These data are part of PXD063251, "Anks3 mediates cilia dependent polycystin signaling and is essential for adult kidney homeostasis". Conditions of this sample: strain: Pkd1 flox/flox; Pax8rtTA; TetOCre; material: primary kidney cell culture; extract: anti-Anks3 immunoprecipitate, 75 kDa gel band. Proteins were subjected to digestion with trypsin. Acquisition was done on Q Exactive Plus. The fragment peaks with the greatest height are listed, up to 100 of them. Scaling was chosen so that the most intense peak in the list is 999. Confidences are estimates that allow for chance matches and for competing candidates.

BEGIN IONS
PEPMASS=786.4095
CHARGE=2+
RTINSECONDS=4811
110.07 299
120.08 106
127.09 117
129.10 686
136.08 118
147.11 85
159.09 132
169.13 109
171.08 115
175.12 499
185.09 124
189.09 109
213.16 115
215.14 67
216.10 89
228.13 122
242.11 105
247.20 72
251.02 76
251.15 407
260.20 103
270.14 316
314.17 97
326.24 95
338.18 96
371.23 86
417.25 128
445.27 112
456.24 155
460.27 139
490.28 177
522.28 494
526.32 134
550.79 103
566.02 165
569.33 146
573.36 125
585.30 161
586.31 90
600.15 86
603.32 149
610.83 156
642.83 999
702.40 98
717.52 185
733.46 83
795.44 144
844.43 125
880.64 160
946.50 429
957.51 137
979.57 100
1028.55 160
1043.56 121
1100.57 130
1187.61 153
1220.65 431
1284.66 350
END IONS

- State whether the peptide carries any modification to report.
  Yes. To report: oxidation on M9.

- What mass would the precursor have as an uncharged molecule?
  The value is 1570.804 Da, the product of (m/z − 1.00728) and 2.

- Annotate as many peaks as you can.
  171.08 -> b2-H2O+; 175.12 -> y1+; 189.09 -> b2+; 242.11 -> PSG internal; 270.14 -> b3-H2O+; 417.25 -> y3+; 490.28 -> y9-CH4SO++; 522.28 -> y9++; 550.79 -> y10++; 585.30 -> y11-H2O++; 610.83 -> y12-CH4SO++; 642.83 -> y12++; 702.40 -> y6+; 946.50 -> y8+; 1043.56 -> y9+; 1100.57 -> y10+; 1187.61 -> y11+; 1220.65 -> y12-CH4SO+; 1284.66 -> y12+

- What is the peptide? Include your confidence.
  1. STVPSGPPM[Oxidation]TAILER (high)

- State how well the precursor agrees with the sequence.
  Expected m/z 786.4085; deviation +1.2 ppm.

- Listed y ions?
  y1, y3, y6, y8, y9, y10, y11 and y12.

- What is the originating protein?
  Myotubularin-related protein 5 (Sbf1, Q6ZPE2), residues 537 to 551.